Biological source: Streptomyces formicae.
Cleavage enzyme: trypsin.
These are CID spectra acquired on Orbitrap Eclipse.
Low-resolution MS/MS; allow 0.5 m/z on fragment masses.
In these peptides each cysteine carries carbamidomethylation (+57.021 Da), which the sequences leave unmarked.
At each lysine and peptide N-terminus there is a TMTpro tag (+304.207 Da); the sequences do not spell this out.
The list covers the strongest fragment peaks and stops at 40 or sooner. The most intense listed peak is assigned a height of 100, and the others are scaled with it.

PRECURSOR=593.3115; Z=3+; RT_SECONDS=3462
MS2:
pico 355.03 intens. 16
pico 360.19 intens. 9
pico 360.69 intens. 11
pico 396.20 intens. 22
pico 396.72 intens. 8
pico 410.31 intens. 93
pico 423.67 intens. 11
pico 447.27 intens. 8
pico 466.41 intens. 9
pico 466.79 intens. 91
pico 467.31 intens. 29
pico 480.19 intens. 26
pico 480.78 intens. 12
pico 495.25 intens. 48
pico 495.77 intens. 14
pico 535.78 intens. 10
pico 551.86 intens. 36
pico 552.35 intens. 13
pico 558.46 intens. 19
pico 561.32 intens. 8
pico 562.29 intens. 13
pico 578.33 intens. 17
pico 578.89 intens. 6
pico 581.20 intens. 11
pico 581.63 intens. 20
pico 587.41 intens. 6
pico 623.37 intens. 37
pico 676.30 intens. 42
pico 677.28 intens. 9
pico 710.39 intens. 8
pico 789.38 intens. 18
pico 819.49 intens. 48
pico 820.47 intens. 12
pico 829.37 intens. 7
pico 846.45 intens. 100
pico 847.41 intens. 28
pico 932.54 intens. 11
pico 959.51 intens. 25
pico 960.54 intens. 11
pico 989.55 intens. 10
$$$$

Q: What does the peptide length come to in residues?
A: Residue count: 15.

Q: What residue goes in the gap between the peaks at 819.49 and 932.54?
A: The residue mass of leucine or isoleucine (L/I) is 113.08, which matches the gap of 113.05.

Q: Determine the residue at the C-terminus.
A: The residue is arginine (R).

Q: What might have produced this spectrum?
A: TGCPVIGINDSGGAR, 99%

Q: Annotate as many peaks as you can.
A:
  846.45 y9
  410.31 b5²⁺
  466.79 b6²⁺
  819.49 b5
  495.25 b7²⁺
  676.30 y7
  623.37 b3
  551.86 b8²⁺
  847.41 y9 M+1
  480.19 y10²⁺
  959.51 y10
  789.38 y8
  578.33 y12²⁺
  562.29 y6
  820.47 b5 M+1
  960.54 y10 M+1
  932.54 b6
  423.67 y9²⁺
  989.55 b7
  360.19 y4
  677.28 y7 M+1
  447.27 y5
  829.37 y9-NH3
  587.41 parent-H2O³⁺

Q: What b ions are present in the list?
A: b3, b5, b6, b7 and b8.

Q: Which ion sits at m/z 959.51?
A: The m/z 959.51 peak is y10, meaning the last 10 residues (IGINDSGGAR), charge 1+.